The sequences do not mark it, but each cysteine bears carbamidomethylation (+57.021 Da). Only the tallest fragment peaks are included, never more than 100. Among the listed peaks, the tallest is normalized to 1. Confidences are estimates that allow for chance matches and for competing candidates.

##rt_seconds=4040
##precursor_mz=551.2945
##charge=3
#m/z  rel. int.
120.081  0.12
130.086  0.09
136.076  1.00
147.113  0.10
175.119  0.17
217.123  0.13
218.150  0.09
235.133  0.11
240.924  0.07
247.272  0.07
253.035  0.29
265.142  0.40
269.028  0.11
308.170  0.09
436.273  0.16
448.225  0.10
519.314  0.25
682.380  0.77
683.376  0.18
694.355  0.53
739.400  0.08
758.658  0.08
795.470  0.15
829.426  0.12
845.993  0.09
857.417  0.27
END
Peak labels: 147.113 [y1+]; 218.150 [y2+]; 519.314 [y5+]; 682.380 [y6+]; 795.470 [y7+]; 308.170 [b3+]; 694.355 [b7+]; 857.417 [b8+]; 130.086 [y1-NH3+]; 448.225 [b5-H2O+]; 829.426 [a8+]; 136.076 [imm. Y]
Candidate: GHLGTIDYIYSTLAK
Probability: 99%
Modifications: none
Calculated monoisotopic mass: 1650.8617 Da
Precursor error: -0.0 ppm
Backbone bonds with an ion: 7 of 14
From protein: Peptide hydrolase (AO090012000110, Q2UDM9)
Observed mass: 1650.862 Da

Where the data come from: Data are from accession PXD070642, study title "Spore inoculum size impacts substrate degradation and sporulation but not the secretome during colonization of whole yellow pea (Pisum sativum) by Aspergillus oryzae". Organisms in this study: Lathyrus oleraceus and Aspergillus oryzae RIB40. Experimental condition: material: aqueous extract of colonized pea; time: 7 days; medium: whole yellow pea (solid-state fermentation). The digesting enzyme was trypsin. Instrument: Orbitrap Exploris 480.